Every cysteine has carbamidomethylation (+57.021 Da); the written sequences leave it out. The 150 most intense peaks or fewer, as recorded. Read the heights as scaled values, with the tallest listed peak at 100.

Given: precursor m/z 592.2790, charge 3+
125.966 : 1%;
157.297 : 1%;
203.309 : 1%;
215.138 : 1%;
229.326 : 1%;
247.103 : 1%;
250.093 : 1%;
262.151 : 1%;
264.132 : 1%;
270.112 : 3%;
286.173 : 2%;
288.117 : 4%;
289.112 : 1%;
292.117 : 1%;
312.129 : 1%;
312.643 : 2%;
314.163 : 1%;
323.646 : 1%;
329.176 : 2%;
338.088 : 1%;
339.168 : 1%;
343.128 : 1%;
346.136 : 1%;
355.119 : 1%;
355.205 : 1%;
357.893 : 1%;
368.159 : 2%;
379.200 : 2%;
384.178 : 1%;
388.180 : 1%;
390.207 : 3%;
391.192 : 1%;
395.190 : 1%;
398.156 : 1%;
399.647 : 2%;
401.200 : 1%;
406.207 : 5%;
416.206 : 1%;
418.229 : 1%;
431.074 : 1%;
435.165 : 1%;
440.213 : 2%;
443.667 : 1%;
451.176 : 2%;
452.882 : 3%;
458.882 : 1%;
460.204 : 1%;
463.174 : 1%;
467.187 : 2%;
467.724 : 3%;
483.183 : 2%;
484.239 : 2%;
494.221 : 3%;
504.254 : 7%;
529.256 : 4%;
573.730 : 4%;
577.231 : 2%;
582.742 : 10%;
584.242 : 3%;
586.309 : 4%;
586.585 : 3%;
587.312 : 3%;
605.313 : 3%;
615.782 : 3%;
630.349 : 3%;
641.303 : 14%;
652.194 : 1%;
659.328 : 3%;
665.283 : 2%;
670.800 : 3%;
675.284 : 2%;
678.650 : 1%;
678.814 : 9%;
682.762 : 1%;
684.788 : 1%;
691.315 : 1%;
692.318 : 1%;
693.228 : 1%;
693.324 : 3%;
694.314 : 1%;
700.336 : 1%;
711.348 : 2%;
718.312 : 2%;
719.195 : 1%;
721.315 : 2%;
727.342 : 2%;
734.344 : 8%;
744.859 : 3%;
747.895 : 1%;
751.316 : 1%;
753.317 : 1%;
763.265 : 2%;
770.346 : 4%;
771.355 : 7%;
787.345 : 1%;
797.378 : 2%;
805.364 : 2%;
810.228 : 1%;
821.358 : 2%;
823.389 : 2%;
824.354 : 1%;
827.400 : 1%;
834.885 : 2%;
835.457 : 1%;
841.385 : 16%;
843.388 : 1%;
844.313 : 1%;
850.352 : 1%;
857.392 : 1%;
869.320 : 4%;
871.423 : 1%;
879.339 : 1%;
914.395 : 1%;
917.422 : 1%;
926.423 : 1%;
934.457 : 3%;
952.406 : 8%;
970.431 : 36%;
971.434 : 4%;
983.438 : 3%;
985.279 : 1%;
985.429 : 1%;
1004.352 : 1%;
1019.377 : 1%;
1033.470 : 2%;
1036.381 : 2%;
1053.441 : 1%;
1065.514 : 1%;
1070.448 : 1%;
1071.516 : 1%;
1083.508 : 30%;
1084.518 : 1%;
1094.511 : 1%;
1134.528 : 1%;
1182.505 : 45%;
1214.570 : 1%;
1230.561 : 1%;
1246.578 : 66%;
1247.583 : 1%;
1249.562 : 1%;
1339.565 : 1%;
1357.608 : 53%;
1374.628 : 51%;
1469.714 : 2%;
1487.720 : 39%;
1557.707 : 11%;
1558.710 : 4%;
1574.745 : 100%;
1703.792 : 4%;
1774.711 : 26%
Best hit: AESLQYLEAEHNGASR
Reliability: 99%
Mods: none; Mass error: -7.3 ppm; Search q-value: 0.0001; From protein: Amine oxidase (PDIGIT_LOCUS8164, A0A9W4UI21); Position in protein: 60-75; Observed mass: 1773.815 Da; Order not fixed by the main ion series: G13-A14, S15-R16
Labelled peaks:
m/z 262.151: y2
m/z 270.112: b3-H2O
m/z 288.117: b3
m/z 312.643: y6-NH3^2+
m/z 390.207: y4
m/z 401.200: b4
m/z 467.187: int. EAEH
m/z 504.254: y5
m/z 529.256: b5
m/z 641.303: y6
m/z 675.284: b6-NH3
m/z 678.814: y12-H2O^2+
m/z 693.324: b12^2+
m/z 753.317: y7-NH3
m/z 770.346: y7
m/z 823.389: y8-H2O
m/z 824.354: y8-NH3
m/z 841.385: y8
m/z 843.388: y15-H2O^2+
m/z 917.422: b8-NH3
m/z 934.457: b8
m/z 952.406: y9-H2O
m/z 970.431: y9
m/z 971.434: y9 M+1
m/z 1065.514: y10-H2O
m/z 1083.508: y10
m/z 1084.518: y10 M+1
m/z 1134.528: b10
m/z 1246.578: y11
m/z 1247.583: y11 M+1
m/z 1357.608: y12-NH3
m/z 1374.628: y12
m/z 1469.714: y13-H2O
m/z 1487.720: y13
m/z 1557.707: y14-NH3
m/z 1558.710: y14-NH3 M+1
m/z 1574.745: y14
m/z 1703.792: y15

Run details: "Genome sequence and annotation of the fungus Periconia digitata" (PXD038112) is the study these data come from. The analysed material came from Periconia digitata. Recorded for this sample: strain: Y3 (CNCM I-4278); material: mycelium. Digest: trypsin. Acquisition was done on timsTOF Pro.